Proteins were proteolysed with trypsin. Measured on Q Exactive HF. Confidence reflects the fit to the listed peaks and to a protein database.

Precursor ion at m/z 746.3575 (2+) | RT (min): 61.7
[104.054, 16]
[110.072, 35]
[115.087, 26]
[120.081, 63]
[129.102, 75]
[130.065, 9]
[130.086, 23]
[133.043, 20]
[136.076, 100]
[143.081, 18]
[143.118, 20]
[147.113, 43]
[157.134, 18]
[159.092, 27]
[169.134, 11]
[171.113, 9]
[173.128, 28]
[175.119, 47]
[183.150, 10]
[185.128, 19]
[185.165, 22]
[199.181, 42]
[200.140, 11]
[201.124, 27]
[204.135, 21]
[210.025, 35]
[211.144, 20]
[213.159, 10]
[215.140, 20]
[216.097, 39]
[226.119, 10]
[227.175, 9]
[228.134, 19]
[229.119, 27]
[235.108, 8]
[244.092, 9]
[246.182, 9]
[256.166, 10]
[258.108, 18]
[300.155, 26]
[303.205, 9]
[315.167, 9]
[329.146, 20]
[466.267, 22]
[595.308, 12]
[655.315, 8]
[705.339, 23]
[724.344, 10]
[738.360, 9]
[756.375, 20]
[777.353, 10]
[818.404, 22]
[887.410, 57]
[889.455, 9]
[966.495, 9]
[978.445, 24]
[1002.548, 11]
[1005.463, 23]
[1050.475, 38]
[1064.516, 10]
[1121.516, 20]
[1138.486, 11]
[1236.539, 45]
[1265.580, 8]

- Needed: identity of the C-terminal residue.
  Lysine (K).

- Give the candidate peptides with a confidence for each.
  AAIDAYYEEYGVK
Confidence in the match: secure

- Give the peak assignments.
    115.087 a2
  129.102 y1-H2O
  130.086 y1-NH3
  136.076 Imm-Y
  143.081 b2
  147.113 y1
  246.182 y2
  256.166 b3
  300.155 AID internal
  303.205 y3
  466.267 y4
  595.308 y5
  724.344 y6
  887.410 y7
  1050.475 y8
  1121.516 y9
  1236.539 y10